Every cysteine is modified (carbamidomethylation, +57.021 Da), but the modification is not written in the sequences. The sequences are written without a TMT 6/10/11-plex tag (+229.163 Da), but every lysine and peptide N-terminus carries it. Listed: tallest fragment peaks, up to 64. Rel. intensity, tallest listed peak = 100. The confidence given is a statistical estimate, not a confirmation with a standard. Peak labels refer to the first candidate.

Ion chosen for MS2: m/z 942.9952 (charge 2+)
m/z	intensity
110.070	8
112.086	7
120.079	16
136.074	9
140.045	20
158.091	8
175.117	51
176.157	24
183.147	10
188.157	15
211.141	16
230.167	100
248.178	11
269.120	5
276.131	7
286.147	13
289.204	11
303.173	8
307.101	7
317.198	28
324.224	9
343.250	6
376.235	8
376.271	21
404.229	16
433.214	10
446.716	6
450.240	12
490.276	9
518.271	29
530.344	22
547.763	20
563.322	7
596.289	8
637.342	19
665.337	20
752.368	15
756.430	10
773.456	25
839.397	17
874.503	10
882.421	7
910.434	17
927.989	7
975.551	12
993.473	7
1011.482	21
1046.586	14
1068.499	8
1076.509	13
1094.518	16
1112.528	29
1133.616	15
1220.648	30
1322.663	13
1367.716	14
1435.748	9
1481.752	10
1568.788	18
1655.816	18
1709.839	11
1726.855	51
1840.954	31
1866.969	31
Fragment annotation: 112.09 [imm R-NH3], 120.08 [imm F], 158.09 [y1-NH3], 175.12 [y1], 183.15 [PL-CO internal], 211.14 [PL internal], 230.17 [cleaved tag], 276.13 [FQ internal], 286.15 [y2-NH3], 289.20 [a1], 303.17 [y2], 317.20 [b1], 324.22 [PLL internal], 376.24 [a2], 404.23 [b2], 433.21 [y3-NH3], 450.24 [y3], 490.28 [a3], 518.27 [b3], 563.32 [y4], 637.34 [a4], 665.34 [b4], 752.37 [b5], 756.43 [y6-NH3], 773.46 [y6], 839.40 [b6], 874.50 [y7], 910.43 [b7], 975.55 [y8], 993.47 [b8-H2O], 1011.48 [b8], 1046.59 [y9], 1094.52 [b9-H2O], 1112.53 [b9], 1133.62 [y10], 1220.65 [y11], 1322.66 [b11], 1367.72 [y12], 1435.75 [b12], 1481.75 [y13], 1568.79 [y14]
Candidate: SSNFSSATTPLLFQR
Assignment confidence: 0.99
Modified residues: only the fixed ones
Elemental formula: C81[13C]4H134N21[15N]O26
Monoisotopic mass: 1883.9944 Da
Error: -9.8 ppm
Bond coverage: 13 of 14
Species: Nematostella vectensis
Neutral mass: 1883.976 Da
Residues whose order the peaks leave open: P10-L11

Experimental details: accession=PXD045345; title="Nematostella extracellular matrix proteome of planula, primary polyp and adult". The specimen is from Nematostella vectensis. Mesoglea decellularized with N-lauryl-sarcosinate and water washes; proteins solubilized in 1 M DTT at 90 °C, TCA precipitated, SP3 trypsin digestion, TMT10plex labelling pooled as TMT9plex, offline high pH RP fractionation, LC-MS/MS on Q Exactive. The sample: material: decellularized mesoglea (extracellular matrix). Enzyme: trypsin. The instrument was Q Exactive.